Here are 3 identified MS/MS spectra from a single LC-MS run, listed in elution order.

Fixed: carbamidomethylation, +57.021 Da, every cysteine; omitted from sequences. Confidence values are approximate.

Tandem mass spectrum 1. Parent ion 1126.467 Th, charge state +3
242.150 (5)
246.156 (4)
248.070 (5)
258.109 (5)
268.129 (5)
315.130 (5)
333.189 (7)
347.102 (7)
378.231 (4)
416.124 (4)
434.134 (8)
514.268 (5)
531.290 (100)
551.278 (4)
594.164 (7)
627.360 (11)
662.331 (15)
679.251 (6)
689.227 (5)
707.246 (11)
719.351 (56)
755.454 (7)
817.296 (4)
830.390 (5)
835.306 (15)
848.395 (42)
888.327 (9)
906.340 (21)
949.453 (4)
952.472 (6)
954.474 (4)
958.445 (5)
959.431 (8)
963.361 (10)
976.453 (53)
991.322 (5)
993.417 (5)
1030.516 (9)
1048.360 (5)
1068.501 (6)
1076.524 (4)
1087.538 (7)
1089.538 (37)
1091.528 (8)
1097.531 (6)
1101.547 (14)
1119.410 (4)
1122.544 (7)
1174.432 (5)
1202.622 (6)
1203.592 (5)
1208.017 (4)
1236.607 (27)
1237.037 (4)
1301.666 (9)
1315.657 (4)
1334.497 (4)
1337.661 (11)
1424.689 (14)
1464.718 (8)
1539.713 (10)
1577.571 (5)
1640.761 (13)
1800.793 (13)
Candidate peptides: {"SCGECIQAGPNCGWCTN(deam)STFLQEGMPTSAR": "99%"}
Chemical formula: C136H209N41O50S5
Explained intensity: 76%
Stretches of unproven order: S1-C2, G3-E4, P10-C12, G13-W14, P26-T27, A29-R30
Peak assignments: int(IQ) 242.150, y2 246.156, b2 248.070, int(QE) 258.109, int(QEG) 315.130, y3 333.189, int(CGE) 347.102, b4-18 416.124, b4 434.134, y5-17 514.268, y5 531.290, b5 594.164, y6 662.331, a6 679.251, b6 707.246, y7 719.351, b7-18 817.296, y8-18 830.390, b7 835.306, y8 848.395, b8-18 888.327, b8 906.340, y9-18 958.445, y9-17 959.431, b9 963.361, y9 976.453, y10 1089.538, y21^2+ 1208.017, y11 1236.607, b12 1334.497, y12 1337.661, y13 1424.689, y14 1539.713, y15 1640.761, y16 1800.793

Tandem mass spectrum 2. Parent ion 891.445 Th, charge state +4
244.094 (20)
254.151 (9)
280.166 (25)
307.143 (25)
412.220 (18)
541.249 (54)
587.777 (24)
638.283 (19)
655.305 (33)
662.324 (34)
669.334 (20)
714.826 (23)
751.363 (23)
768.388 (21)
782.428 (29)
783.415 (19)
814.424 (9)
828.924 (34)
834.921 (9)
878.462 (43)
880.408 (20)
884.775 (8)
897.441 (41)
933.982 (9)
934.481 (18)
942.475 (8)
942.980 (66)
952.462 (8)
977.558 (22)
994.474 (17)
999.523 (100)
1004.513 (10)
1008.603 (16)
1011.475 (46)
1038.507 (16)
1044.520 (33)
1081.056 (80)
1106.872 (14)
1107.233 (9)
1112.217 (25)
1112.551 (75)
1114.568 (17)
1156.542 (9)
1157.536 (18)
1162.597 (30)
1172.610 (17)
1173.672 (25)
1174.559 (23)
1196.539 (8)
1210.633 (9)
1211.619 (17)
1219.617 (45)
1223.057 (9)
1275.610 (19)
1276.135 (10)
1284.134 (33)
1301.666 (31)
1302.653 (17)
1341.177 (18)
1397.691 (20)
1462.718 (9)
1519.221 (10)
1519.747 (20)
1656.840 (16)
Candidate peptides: {"NIPTVNENLENYYLEVNQLEKFDIKSFCK as its M+1 isotope": "85%"}
Chemical formula: C160H245N39O51S
Explained intensity: 64%
Stretches of unproven order: N1-I2, P3-V5, N6-E7, N8-L9, N17-L19, S26-F27, C28-K29
Peak assignments: int(NE) 244.094, y2 307.143, int(PTVN) 412.220, y4 541.249, int(PTVNEN) 655.305, y5 669.334, b7-17 751.363, b7 768.388, y6 782.428, y13^2+ 828.924, y14^2+ 878.462, y7-17 880.408, y7 897.441, y15-18^2+ 933.982, y15-17^2+ 934.481, y15^2+ 942.980, y16^2+ 999.523, y8 1044.520, y17^2+ 1081.056, y27^3+ 1112.217, y27^3+ isotope 1112.551, y18^2+ 1162.597, y9 1172.610, y19^2+ 1219.617, y20-17^2+ 1275.610, y20^2+ 1284.134, y10 1301.666, y22^2+ 1397.691, y24^2+ 1519.221, y13 1656.840

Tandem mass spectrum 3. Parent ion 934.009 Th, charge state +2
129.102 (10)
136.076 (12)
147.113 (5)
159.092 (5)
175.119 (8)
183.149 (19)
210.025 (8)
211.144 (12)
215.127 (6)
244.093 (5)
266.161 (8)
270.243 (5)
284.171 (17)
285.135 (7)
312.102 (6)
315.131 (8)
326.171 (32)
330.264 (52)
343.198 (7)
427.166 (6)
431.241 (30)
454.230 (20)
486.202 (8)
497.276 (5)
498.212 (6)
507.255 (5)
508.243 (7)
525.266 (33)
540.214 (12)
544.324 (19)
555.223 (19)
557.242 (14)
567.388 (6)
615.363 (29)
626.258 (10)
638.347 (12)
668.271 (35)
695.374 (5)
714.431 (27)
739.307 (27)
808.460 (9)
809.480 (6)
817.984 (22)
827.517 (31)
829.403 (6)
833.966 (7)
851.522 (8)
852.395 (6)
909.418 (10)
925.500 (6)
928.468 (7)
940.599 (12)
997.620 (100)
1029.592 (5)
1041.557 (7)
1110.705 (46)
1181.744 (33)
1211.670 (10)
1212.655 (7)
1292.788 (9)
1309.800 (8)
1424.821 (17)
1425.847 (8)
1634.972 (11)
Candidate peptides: {"ACPLDQAIGLLVAIFHK as its M+1 isotope": "90%"}
Chemical formula: C86H140N22O22S
Explained intensity: 70%
Stretches of unproven order: A1-C2, P3-L4
Peak assignments: y1-18 129.102, y1 147.113, int(PL-28) 183.149, int(PL) 211.144, int(DQ) 244.093, y2-18 266.161, y2 284.171, int(FH) 285.135, int(DQA) 315.131, int(PLD) 326.171, y3 431.241, int(PLDQ) 454.230, int(CPLD) 486.202, int(PLDQA) 525.266, y4 544.324, b5 557.242, y5 615.363, b6-17 668.271, y6 714.431, b7-17 739.307, y15-17^2+ 809.480, y15^2+ 817.984, y7 827.517, b8-17 852.395, b9-17 909.418, y8 940.599, y9 997.620, y10 1110.705, y11 1181.744, y12 1309.800, y13 1424.821, y15 1634.972

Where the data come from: The sample derives from Homo sapiens. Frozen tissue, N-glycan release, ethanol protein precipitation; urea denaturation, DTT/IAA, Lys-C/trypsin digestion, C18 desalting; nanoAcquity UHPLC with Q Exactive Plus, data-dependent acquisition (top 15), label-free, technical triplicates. Conditions of this sample: material: lung tissue; clinical group: adjacent non-malignant lung tissue; method: nanoLC-MS/MS, Q Exactive Plus, data-dependent, label-free. Proteolysis: trypsin. The technique used to fragment the peptides was HCD.